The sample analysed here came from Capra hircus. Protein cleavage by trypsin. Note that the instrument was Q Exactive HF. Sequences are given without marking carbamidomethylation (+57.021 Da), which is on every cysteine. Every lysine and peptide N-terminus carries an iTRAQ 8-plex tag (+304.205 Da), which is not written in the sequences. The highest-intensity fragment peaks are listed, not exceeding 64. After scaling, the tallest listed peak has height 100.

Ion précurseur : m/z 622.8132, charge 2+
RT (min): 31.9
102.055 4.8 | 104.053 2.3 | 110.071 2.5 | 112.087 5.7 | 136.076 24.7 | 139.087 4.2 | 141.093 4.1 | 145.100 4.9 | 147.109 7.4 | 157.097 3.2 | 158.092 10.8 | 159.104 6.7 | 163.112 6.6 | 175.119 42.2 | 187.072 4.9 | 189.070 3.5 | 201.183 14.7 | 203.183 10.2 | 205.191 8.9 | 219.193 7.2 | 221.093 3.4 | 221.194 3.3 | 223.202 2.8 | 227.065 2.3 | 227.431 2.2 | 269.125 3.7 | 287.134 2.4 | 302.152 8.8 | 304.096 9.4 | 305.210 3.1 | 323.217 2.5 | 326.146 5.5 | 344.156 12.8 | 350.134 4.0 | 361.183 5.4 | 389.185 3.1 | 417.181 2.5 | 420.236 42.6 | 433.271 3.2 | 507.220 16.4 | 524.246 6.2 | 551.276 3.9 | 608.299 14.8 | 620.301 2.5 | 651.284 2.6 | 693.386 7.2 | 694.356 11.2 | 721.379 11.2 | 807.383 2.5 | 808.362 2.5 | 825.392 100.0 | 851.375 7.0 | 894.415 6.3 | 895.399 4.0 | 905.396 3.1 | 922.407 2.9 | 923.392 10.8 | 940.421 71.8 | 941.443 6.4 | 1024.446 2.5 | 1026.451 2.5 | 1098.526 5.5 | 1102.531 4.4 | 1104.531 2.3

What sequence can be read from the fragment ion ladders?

The neutral mass calculated from the precursor m/z 622.8132 and charge 2+ is 1243.612 Da.

y-ion ladder, read starting at the C-terminus, from H2O plus a proton (19.018):
y1 175.119: +156.101 = R
y ion 361.183: +186.064 = possibly W, or A + D, or E + G (order not shown)
y ion 524.246: +163.063 = Y
y ion 694.356: +170.110 = possibly A + V, or G + L/I (order not shown)
y ion 825.392: +131.036 = M
Spacing between the final y ion and MH+: 419.23 = maybe D, after taking off the terminal +304.21

The b-ion series, read from the N-terminus, with a start of 1.007 (one proton):
b1 420.236: +419.229 = maybe D, after taking off the terminal +304.21
b2 551.276: +131.040 = M
b3 608.299: +57.023 = G
b4 721.379: +113.080 = L/I

What the steps support is <gap 419.229>MGLY<gap 186.064>R; they leave the rest open. Read L as L or I.

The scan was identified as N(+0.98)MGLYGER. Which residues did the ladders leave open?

419.229: (+304.21)-N(+0.98), 419.232 by calculation
186.064: GE, 186.064 by calculation
Peptide mass: 1243.617 Da (calculated).

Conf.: almost certain, 99%
Annotated peaks: y7 at 825.392, b1 at 420.236, y1 at 175.119, imm Y at 136.076, y4-NH3 at 507.220, b3 at 608.299, y3-NH3 at 344.156, b4 at 721.379, y6 at 694.356, y1-NH3 at 158.092, int(MGL) at 302.152, a4 at 693.386, y4 at 524.246, imm R-NH3 at 112.087, y3 at 361.183, int(GE) at 187.072, imm E at 102.055, int(YGE) at 350.134, b2 at 551.276, int(MG) at 189.070, int(YG) at 221.093, intact tag at 305.210, y7-H2O at 807.383, y5-NH3 at 620.301, y7-NH3 at 808.362, y2-NH3 at 287.134, imm M at 104.053